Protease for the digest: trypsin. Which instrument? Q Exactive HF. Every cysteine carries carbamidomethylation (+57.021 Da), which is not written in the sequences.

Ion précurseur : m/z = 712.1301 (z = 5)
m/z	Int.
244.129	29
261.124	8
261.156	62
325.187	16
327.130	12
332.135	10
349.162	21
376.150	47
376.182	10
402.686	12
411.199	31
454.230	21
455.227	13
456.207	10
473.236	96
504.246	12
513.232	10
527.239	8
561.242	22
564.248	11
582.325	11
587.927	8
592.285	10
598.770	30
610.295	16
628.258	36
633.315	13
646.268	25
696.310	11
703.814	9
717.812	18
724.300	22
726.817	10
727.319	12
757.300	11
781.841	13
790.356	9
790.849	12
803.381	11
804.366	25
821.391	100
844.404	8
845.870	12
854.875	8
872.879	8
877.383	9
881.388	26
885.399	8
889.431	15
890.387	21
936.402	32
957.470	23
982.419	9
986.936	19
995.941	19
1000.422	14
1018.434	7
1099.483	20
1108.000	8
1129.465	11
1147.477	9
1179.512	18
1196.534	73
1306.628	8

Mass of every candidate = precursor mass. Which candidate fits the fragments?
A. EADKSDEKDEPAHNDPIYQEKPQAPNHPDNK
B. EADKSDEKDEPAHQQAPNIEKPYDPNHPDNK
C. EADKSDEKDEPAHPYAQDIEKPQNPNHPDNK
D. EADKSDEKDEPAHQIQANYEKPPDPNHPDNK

B, EADKSDEKDEPAHQQAPNIEKPYDPNHPDNK. Match counts for b and y ions: 13 for A, 18 for B, 12 for C and 14 for D.

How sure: 0.99
Fragment matches: y2 +NK at 261.156 | y3 +D at 376.182 | y4 +P at 473.236 | y5 +H at 610.295 | y7 +PN at 821.391 | y7^2 at 411.199 | y9 +YD at 1099.483 | y10 +P at 1196.534 | y10^2 at 598.770 | y15^2 at 889.431 | b6 at 646.268 | b9 +EKD at 1018.434 | b10 +E at 1147.477 | b13^2 +PAH at 726.817 | b14^2 +Q at 790.849 | b15^2 +Q at 854.875 | b16^2 +A at 890.387 | b18^2 +PN at 995.941 | y2-NH3 at 244.129 | y4-H2O at 455.227 | y4-NH3 at 456.207 | y5-H2O at 592.285 | y7-H2O at 803.381 | y7-NH3 at 804.366 | y7-NH3^2 at 402.686 | y10-NH3 at 1179.512 | y11-H2O at 1306.628 | b5-H2O at 513.232 | b6-H2O at 628.258 | b7-H2O at 757.300 | b9-H2O at 1000.422 | b10-H2O at 1129.465 | b13-H2O^2 at 717.812 | b14-H2O^2 at 781.841 | b15-H2O^2 at 845.870 | b16-H2O^2 at 881.388 | b18-H2O^2 at 986.936 | b20-H2O^2 at 1108.000 | internal-PY at 261.124 | internal-PNI at 325.187 | internal-DPN at 327.130 | internal-PNH at 349.162 | internal-PYD at 376.150 | internal-PNIE at 454.230 | internal-KPYD at 504.246 | internal-PNHPD at 561.242 | internal-PNIEK at 582.325 | internal-PAHQQA at 633.315 | b13^2+i at 727.319